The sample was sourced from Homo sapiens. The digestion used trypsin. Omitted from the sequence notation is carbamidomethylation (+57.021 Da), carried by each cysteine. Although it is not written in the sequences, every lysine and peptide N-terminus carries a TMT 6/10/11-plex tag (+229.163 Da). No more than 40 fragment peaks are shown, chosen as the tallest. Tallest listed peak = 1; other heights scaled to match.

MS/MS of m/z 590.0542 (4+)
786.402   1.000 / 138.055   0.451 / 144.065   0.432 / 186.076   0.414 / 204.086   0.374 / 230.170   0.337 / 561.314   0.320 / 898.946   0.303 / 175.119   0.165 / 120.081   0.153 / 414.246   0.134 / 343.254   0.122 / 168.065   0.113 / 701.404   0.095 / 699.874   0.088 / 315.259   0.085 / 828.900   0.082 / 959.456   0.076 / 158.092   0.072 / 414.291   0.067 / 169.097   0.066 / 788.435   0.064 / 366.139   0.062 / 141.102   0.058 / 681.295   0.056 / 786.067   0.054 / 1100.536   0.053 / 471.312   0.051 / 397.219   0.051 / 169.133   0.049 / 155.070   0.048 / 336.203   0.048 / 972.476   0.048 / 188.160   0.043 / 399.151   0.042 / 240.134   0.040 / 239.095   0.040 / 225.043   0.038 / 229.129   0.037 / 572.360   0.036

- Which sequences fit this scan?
  LAGTESPVREEPGEDFPAAR
Estimated confidence: 0.99
Alternative assignments: nothing close

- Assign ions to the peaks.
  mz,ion
120.081,imm(F)
158.092,y1-NH3
175.119,y1
229.129,y2-NH3
230.170,tag ion
240.134,int PAA
315.259,a1
343.254,b1
397.219,y4-NH3
399.151,int PGED
414.246,y4
414.291,b2
471.312,b3
561.314,y5
572.360,b4
699.874,b11++
701.404,b5
786.402,p+++
788.435,b6
828.900,y15++
898.946,b15++
959.456,y9
972.476,b16++

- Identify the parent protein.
  Transferrin receptor protein 1 (TFRC, P02786), residues 101 to 120.

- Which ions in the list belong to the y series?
  y1, y4, y5, y9 and y15.